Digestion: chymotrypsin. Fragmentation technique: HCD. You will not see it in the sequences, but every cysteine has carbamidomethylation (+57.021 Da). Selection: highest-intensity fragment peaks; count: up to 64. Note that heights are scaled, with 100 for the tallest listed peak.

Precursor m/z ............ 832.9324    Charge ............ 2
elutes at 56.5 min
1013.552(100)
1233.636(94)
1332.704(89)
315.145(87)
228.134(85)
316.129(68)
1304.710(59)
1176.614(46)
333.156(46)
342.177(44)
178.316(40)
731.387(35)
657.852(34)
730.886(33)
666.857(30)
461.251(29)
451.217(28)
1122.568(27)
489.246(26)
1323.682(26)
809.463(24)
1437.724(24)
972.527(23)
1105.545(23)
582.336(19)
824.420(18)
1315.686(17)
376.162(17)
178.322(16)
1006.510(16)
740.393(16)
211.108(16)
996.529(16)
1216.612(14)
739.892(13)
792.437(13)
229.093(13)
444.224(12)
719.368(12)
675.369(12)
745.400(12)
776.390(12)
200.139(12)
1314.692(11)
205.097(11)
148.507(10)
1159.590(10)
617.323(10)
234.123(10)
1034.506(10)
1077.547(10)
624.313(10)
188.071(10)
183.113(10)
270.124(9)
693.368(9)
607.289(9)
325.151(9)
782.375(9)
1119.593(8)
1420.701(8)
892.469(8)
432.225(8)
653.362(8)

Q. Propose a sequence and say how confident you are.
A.
1. LNNFYPREAKVQW: confident

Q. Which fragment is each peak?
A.
205.097	y1+
333.156	y2+
432.225	y3+
1013.552	y8+
1176.614	y9+
1323.682	y10+
1437.724	y11+
719.368	y11++
776.390	y12++
228.134	b2+
342.177	b3+
489.246	b4+
1034.506	b8+
1105.545	b9+
1233.636	b10+
617.323	b10++
1332.704	b11+
666.857	b11++
730.886	b12++
315.145	y2-H2O+
316.129	y2-NH3+
996.529	y8-NH3+
1159.590	y9-NH3+
1420.701	y11-NH3+
211.108	b2-NH3+
325.151	b3-NH3+
1216.612	b10-NH3+
1314.692	b11-H2O+
1315.686	b11-NH3+
657.852	b11-H2O++
200.139	a2+
461.251	a4+
1006.510	a8+
1077.547	a9+
1304.710	a11+
824.420	p-NH3++
229.093	int(NN)
376.162	int(NNF)
582.336	int(PREAK)
731.387	b12++ iso1

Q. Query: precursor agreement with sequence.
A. The deviation from the calculated m/z of 832.9308 is +1.9 ppm.

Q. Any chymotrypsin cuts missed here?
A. 2 left uncut: after L1 and F4.

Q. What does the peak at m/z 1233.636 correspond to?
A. At m/z 1233.636: b10+, corresponding to the first 10 residues (LNNFYPREAK), charge 1+.